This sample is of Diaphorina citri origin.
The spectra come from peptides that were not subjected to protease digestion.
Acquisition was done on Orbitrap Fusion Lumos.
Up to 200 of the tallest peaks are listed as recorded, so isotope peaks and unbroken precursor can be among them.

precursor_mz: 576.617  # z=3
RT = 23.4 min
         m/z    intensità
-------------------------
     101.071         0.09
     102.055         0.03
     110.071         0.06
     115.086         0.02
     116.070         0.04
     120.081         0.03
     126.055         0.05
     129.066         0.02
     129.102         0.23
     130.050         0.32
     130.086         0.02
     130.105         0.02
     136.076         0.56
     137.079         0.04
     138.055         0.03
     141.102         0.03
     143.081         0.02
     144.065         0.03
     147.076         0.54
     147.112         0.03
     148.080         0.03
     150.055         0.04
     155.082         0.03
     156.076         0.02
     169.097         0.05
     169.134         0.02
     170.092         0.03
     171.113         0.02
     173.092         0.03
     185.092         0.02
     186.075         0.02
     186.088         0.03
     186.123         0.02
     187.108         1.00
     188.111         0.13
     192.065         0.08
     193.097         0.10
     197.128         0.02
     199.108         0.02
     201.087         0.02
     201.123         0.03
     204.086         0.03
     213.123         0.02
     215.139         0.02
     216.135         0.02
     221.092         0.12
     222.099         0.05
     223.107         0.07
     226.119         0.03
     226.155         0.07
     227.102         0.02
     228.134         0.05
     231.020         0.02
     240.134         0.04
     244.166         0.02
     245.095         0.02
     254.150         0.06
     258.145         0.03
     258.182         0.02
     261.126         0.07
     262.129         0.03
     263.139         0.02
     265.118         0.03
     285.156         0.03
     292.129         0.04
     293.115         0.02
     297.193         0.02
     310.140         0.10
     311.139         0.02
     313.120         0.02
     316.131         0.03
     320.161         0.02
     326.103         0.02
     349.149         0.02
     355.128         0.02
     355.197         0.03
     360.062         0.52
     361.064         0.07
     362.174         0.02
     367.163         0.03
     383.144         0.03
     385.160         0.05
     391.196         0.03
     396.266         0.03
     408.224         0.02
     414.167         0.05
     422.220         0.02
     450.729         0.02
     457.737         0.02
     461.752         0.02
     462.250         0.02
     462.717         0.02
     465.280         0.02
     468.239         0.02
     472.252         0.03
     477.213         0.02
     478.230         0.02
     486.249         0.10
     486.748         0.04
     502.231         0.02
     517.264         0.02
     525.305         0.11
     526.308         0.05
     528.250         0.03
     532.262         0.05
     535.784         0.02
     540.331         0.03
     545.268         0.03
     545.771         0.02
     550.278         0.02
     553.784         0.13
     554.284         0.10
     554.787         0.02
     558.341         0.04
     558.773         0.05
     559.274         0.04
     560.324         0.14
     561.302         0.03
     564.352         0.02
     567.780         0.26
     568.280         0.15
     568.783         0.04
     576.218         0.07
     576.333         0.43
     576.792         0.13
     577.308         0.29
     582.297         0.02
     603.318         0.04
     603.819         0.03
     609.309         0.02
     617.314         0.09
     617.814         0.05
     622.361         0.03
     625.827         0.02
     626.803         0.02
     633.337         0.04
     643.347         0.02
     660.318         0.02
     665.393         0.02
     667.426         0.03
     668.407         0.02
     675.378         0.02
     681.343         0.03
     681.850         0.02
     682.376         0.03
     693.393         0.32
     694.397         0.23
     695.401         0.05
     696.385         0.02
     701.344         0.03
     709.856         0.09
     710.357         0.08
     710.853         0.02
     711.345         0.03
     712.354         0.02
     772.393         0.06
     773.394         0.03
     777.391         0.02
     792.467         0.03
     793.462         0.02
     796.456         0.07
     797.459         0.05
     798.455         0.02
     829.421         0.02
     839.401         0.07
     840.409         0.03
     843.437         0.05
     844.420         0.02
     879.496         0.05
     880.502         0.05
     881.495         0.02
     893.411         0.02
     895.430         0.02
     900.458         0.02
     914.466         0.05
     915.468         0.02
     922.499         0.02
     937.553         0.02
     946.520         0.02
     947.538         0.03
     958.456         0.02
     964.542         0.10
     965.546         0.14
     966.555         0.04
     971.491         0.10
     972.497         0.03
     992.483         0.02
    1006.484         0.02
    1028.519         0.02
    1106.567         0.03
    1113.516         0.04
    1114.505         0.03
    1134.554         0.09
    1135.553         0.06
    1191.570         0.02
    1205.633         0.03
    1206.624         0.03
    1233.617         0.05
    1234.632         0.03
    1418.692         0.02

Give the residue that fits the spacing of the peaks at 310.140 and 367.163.
Delta = 57.023; match: glycine (G) (residue mass 57.021).

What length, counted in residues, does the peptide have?
Peptide length = 16 residues.

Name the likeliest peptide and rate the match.
1. GRKDSVEAAGYVQGYQ, secure, 99%

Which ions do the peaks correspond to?
136.076 imm. Y, 147.076 y(1), 130.050 y(1)-NH3, 567.780 b(11) 2+, 568.280 b(11) 2+ isotope, 971.491 b(10), 486.249 b(10) 2+, 310.140 y(2), 1134.554 b(11), 617.314 b(12) 2+, 101.071 imm. Q, 709.856 b(14) 2+, 710.357 b(14) 2+ isotope, 772.393 b(7), 1135.553 b(11) isotope, 617.814 b(12) 2+ isotope, 843.437 b(8), 1233.617 b(12), 558.773 b(11)-H2O 2+, 914.466 b(9), 486.748 b(10) 2+ isotope, 559.274 b(11)-H2O 2+ isotope, 292.129 y(2)-H2O, 137.079 imm. Y isotope, 568.783 b(11) 2+ 2nd isotope, 972.497 b(10) isotope, 681.343 b(13) 2+, 701.344 b(14)-NH3 2+, 148.080 y(1) isotope, 1205.633 a(12), 391.196 int. YVQ, 102.055 imm. E, 773.394 b(7) isotope, 285.156 int. VQG, 367.163 y(3), 1418.692 b(14), 681.850 b(13) 2+ isotope, 293.115 y(2)-NH3, 129.066 y(1)-H2O, 349.149 y(3)-H2O, 643.347 b(6), 457.737 b(9) 2+, 320.161 int. GYV, 422.220 b(8) 2+, 915.468 b(9) isotope, 710.853 b(14) 2+ 2nd isotope